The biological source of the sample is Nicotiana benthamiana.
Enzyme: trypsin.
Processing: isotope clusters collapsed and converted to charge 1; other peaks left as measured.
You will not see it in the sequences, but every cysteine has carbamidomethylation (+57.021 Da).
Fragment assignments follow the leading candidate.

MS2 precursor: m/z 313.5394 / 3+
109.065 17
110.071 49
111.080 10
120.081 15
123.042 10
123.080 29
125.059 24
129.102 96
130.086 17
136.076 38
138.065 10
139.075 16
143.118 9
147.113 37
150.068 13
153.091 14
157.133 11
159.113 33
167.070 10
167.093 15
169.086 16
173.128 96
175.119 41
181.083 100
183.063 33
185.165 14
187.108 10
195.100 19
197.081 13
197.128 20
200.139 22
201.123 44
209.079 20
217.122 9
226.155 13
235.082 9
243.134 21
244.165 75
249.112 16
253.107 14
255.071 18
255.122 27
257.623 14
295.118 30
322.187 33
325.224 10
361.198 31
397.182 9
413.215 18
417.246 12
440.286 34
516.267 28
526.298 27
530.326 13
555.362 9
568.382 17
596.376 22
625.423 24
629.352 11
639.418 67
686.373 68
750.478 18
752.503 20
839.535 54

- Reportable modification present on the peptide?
  No modifications to list.

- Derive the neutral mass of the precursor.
  A neutral mass of 937.596 Da follows from (m/z − 1.00728) × 3.

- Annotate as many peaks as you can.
  m/z 147.113: y1 +K
m/z 244.165: y2 +P
m/z 440.286: y4 +PV
m/z 568.382: y5 +K
m/z 639.418: y6 +A
m/z 752.503: y7 +L
m/z 839.535: y8 +S
m/z 187.108: b2 +VS
m/z 596.376: b6
m/z 129.102: y1-H2O
m/z 130.086: y1-NH3
m/z 226.155: y2-H2O
m/z 325.224: y3-H2O
m/z 159.113: a2

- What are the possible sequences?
  VSLAKPVPK
How sure: near certain, 99%

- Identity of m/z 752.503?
  At m/z 752.503: y7, corresponding to the last 7 residues (LAKPVPK), charge 1+.

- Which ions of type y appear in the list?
  y1, y2, y4, y5, y6, y7 and y8.

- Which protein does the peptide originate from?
  Nucleolin 2-like isoform X1 (LOC104249974, A0A1U7YS92, Nicotiana sylvestris), residues 661 to 669; the same sequence is also encoded elsewhere (other genes: 3).

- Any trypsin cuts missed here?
  Missed cleavages: none.